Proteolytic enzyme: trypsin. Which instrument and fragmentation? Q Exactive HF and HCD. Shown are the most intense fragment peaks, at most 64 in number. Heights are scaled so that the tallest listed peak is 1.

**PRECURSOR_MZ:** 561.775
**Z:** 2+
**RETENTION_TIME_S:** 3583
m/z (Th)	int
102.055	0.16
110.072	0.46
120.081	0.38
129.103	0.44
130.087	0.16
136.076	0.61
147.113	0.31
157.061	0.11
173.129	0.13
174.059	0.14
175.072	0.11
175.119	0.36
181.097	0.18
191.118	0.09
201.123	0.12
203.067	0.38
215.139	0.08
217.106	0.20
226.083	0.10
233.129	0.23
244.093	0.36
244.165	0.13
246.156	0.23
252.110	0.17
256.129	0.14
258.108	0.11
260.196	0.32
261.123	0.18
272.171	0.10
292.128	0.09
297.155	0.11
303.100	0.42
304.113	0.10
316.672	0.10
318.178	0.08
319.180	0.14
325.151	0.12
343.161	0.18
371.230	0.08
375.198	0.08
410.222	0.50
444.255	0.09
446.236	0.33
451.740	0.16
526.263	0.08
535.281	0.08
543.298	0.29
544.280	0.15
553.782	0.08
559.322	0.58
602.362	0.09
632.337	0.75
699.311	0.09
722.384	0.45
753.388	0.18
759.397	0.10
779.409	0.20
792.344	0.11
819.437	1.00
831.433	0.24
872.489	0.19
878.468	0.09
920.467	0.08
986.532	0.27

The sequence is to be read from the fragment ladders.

A neutral mass of 1121.535 Da follows from the precursor at m/z 561.775 with charge 2+.

y fragments, read from the C-terminus, starting with one water and one proton (19.018):
y1 175.119: +156.101 = R
y2 246.156: +71.037 = A
y3 375.198: +129.042 = E
y4 446.236: +71.038 = A
y5 559.322: +113.086 = L/I
y6 722.384: +163.062 = Y
y7 819.437: +97.053 = P
Difference between MH+ and the last y ion: 303.11 = unidentified residues

b-ion ladder, read starting at the N-terminus, from a single proton (1.007):
b2 203.067: +202.060 = perhaps A + M, or D + S (order unknown)
b3 304.113: +101.046 = T

Result: [gap 202.060]TPYLAEAR, incomplete where a mass is shown. Mass does not tell L from I, so L stands for either.

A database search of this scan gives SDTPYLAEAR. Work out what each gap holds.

SD weighs 202.059, for the gap of 202.060.
Calculated mass 1121.535 Da; observed 1121.535 Da.

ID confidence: 0.99
Peak annotations:
102.055  imm E
136.076  imm Y
175.072  a(2)+
175.119  y(1)+
203.067  b(2)+
246.156  y(2)+
304.113  b(3)+
375.198  y(3)+
410.222  y(7)++
446.236  y(4)+
451.740  y(8)-H2O++
559.322  y(5)+
722.384  y(6)+
819.437  y(7)+